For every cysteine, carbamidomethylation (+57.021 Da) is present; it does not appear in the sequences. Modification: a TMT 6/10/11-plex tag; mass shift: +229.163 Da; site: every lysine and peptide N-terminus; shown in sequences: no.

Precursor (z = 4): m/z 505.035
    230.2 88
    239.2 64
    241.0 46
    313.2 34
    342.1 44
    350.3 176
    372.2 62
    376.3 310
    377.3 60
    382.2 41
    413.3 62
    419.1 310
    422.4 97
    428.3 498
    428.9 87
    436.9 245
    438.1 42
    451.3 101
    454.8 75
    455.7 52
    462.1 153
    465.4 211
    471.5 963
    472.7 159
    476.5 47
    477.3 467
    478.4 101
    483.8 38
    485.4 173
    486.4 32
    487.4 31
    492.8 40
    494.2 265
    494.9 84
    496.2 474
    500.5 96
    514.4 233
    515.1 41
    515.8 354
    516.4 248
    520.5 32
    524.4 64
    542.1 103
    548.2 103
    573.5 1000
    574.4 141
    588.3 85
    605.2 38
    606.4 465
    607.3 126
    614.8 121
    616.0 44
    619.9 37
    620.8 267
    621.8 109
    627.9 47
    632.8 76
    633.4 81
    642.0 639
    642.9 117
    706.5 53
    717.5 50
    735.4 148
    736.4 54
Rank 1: NSLKEDHEETK
Chance of being right: 99%
Modifications: only the fixed ones; Calculated mass: 2016.1096 Da; Backbone bonds with an ion: 7 of 10; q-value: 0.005; From protein: Sodium-dependent phosphate transporter 1 (SLC20A1, Q8WUM9); Precursor neutral mass: 2016.111 Da; Stretches of unproven order: N1-K4
Labelled peaks:
  376.3 y1
  377.3 y1 13C
  413.3 b2-H2O
  436.9 y5^2+
  451.3 b4^2+
  471.5 b8^3+
  477.3 y2
  478.4 y2 13C
  494.2 y6^2+
  500.5 precursor-H2O^4+
  515.8 b5^2+
  548.2 b10^3+
  573.5 b6^2+
  588.3 y3-H2O
  606.4 y3
  607.3 y3 13C
  642.0 b7^2+
  706.5 b8^2+
  717.5 y4-H2O
  735.4 y4
  736.4 y4 13C

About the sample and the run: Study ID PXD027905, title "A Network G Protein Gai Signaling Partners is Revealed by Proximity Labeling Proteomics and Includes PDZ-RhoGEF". Derived from Homo sapiens. Protein digestion was performed with trypsin. The instrument in this experiment was Orbitrap Fusion; ions were fragmented by CID. Fragment masses are of low resolution, good to about 0.5 m/z.